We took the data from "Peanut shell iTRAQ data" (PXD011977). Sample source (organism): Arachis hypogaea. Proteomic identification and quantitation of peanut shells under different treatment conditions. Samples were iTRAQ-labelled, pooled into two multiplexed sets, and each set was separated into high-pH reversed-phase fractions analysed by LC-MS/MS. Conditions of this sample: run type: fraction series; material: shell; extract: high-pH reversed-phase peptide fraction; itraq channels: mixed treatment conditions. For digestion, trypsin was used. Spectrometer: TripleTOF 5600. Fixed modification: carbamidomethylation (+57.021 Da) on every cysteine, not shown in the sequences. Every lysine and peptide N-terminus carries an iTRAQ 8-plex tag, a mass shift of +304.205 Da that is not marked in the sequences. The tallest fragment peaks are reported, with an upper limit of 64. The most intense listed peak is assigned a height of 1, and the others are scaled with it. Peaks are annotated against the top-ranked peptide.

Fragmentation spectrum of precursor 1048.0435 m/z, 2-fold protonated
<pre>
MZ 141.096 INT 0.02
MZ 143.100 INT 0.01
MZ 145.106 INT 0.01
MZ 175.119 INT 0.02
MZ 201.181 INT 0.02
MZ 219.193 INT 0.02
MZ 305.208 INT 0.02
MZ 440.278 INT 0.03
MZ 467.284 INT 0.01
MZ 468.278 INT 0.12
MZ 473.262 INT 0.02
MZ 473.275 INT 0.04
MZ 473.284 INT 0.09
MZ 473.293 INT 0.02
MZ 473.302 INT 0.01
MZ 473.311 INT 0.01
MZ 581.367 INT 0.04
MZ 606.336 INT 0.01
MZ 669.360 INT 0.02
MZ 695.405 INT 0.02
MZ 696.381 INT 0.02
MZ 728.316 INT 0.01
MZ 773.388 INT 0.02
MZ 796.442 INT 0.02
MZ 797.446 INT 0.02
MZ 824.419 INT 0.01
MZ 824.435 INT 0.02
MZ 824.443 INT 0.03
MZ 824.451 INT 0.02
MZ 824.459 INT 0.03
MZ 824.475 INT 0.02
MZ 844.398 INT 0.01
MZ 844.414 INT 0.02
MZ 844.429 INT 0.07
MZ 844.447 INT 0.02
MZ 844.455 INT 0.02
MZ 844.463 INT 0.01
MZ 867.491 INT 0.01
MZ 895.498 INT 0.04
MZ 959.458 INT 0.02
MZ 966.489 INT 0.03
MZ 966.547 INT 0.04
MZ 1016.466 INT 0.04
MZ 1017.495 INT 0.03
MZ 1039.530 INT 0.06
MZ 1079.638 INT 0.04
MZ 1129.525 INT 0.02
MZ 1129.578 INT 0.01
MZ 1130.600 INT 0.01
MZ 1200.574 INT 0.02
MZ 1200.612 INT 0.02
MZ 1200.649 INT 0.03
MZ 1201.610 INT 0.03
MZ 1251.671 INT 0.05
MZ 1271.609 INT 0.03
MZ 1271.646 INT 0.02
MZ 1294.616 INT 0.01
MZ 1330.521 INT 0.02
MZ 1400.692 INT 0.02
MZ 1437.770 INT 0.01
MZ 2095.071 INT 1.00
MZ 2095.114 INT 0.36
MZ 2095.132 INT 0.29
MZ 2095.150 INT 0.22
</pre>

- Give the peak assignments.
  175.12	y1
440.28	a1
468.28	b1
473.28	y4
581.37	b2
695.41	b3
773.39	y7
824.44	b4
844.43	y8
867.49	a5
895.50	b5
959.46	y9
1016.47	y10
1039.53	parent-NH3++
1129.58	y11
1200.61	y12
1251.67	b9
1271.65	y13
1400.69	y14
2095.07	parent

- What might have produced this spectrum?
  YLNEAALGDANADAINR (0.99)